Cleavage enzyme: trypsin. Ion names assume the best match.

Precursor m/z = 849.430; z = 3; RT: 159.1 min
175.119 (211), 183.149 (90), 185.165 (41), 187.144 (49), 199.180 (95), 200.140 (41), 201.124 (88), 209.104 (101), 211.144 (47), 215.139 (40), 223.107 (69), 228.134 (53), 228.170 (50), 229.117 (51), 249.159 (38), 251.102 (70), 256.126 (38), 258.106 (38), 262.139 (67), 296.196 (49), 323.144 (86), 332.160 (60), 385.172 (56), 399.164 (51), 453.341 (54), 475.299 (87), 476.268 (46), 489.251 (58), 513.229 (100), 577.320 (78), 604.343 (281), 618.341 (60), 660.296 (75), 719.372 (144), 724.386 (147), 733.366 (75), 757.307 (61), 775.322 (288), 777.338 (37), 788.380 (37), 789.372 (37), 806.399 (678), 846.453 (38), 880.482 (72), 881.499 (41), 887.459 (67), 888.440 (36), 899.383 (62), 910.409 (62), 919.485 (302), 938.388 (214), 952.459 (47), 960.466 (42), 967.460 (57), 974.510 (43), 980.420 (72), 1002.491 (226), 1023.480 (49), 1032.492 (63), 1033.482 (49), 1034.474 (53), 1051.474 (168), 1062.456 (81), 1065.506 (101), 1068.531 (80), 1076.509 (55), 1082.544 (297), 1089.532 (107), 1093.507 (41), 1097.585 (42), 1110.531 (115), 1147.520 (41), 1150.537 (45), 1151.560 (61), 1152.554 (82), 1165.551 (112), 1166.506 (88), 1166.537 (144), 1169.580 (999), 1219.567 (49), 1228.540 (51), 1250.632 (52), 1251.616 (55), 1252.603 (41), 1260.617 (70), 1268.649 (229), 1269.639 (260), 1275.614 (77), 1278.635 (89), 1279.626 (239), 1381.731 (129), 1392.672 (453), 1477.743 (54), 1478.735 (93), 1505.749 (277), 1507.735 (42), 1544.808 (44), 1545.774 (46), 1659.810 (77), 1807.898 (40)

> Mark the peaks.
1169.580 y10 | 806.399 y7 | 919.485 y8 | 1082.544 y9 | 604.343 y5 | 1268.649 y11 | 1002.491 b9 | 175.119 y1 | 719.372 y6 | 1381.731 y12 | 1165.551 b10 | 513.229 int. PASEQ | 1278.635 b11 | 201.124 int. LS | 475.299 y4 | 1152.554 y10-NH3 | 1659.810 y14 | 660.296 int. PASEQF | 251.102 int. SY | 1260.617 b11-H2O | 223.107 int. SY-CO | 887.459 b8 | 1032.492 y17 2+ | 1151.560 y10-H2O | 385.172 int. PASE | 1251.616 y11-NH3 | 1250.632 y11-H2O | 228.170 b2 | 211.144 b2-NH3 | 1544.808 y13 | 258.106 int. EQ | 789.372 y7-NH3 | 788.380 y7-H2O

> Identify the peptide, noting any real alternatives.
#1 KVPASEQFDYLVSYLSDEATKR | confident, 99%

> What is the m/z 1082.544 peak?
The peak at m/z 1082.544 is assigned to y9, which represents the last 9 residues (YLSDEATKR), charge 1+.